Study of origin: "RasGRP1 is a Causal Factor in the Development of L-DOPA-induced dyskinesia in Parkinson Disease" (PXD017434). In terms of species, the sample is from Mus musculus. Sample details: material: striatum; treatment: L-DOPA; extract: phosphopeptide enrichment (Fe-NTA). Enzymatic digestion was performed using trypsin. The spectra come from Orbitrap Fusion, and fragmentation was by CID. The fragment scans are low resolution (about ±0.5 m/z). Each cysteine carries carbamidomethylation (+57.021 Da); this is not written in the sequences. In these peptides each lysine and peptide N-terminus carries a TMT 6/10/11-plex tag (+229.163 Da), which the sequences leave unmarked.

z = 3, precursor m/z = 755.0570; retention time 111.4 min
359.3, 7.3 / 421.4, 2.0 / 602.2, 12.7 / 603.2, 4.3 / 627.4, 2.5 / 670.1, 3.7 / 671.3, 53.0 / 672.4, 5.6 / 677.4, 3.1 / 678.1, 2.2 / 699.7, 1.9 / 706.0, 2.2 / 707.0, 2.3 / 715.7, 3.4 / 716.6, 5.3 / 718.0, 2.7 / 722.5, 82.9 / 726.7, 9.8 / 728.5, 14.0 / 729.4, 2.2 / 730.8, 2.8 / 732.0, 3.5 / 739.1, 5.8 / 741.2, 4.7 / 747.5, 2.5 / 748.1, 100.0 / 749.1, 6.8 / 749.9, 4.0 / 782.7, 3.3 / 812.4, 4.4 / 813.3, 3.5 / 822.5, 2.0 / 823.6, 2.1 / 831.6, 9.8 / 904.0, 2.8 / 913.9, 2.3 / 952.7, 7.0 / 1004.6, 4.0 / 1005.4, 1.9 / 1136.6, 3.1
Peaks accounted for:
* 715.7 = y7
* 748.1 = y12++
* 831.6 = y13++ +S(ph)
* 602.2 = b3 +EQD
* 726.7 = b8++
* 782.7 = y13-H3PO4++
* 671.3 = b4-H3PO4
* 677.4 = b8-H3PO4++
* 722.5 = parent-H3PO4+++
* 603.2 = b3 isotope
* 672.4 = b4-H3PO4 isotope
Possible identities:
#1 EQDS(ph)PPMKPGALDAIR, good
PTMs: phosphorylation on S4 | Formula: C89[13C]8H162N23[15N]2O32PS | Precursor error: +0.3 ppm | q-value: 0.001 | Protein match: Reticulon-1 (Rtn1, Q8K0T0) | Protein positions: 484-499 | Order not fixed by the main ion series: E1-D3, P5-K8, G10-R16